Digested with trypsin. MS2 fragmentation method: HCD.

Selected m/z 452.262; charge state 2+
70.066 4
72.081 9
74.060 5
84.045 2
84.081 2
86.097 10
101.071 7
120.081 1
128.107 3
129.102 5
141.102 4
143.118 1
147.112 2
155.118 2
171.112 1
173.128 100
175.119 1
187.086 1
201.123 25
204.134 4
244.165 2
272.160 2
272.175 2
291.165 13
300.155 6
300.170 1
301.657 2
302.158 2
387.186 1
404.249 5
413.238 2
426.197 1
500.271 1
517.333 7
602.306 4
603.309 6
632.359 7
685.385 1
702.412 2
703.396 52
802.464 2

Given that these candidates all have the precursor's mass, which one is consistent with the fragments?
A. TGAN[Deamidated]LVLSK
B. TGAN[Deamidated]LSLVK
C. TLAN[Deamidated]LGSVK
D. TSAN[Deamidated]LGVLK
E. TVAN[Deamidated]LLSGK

E: TVAN[Deamidated]LLSGK. Compare the matched b and y ions: 2 for A, 2 for B, 2 for C, 2 for D and 12 for E.

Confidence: confident
Peak identities: 147.112 = y1; 204.134 = y2; 291.165 = y3; 404.249 = y4; 517.333 = y5; 632.359 = y6; 703.396 = y7; 802.464 = y8; 201.123 = b2; 272.160 = b3; 387.186 = b4; 500.271 = b5; 129.102 = y1-H2O; 685.385 = y7-H2O; 74.060 = a1; 173.128 = a2; 244.165 = a3; 143.118 = internal VA-CO; 171.112 = internal VA; 300.155 = internal AN[Deamidated]L; 413.238 = internal AN[Deamidated]LL; 72.081 = immonium V; 84.081 = immonium K-NH3; 86.097 = immonium L/I